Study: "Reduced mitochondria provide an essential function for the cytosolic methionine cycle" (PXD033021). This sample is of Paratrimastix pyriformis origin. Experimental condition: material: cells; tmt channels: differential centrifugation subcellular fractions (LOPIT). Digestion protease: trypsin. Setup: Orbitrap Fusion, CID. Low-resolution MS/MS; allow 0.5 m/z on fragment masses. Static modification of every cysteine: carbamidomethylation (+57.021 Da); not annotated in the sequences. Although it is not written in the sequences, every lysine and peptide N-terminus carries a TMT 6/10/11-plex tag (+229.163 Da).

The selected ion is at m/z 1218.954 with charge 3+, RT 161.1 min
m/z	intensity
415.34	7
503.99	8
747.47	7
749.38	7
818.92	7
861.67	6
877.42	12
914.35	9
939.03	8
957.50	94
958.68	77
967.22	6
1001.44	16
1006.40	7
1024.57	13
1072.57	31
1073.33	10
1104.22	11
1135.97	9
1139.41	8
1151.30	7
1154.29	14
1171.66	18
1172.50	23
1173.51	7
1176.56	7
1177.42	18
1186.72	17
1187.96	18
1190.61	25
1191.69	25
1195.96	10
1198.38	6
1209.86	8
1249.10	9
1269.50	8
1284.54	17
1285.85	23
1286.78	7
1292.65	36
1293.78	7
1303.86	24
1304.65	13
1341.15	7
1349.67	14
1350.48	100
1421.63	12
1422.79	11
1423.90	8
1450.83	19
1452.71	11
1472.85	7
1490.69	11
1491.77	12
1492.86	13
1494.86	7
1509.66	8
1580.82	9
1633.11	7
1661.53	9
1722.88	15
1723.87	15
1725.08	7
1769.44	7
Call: DSPYGQQ(deam)LAIFGTNPTEIAHLVDPLANQVCR
Confidence: fairly high
Alternative assignments: DSPYGQ(deam)QLAIFGTNPTEIAHLVDPLANQVCR [very low]
Calculated mass: 3653.8351 Da; Share of listed intensity explained: 37%; Measured neutral mass: 3653.840 Da
Fragment annotation (best match):
m/z 747.47: y6
m/z 749.38: b5
m/z 877.42: b6
m/z 957.50: y8
m/z 967.22: y17 2+
m/z 1006.40: b7
m/z 1072.57: y9
m/z 1104.22: y30 3+
m/z 1171.66: y10
m/z 1176.56: y21 2+
m/z 1190.61: b9
m/z 1292.65: b22 2+
m/z 1349.67: b23 2+
m/z 1421.63: y12
m/z 1450.83: b11
m/z 1490.69: b12-NH3 or b26 2+
m/z 1492.86: y13
m/z 1580.82: a13
m/z 1722.88: b14
m/z 1723.87: b14 13C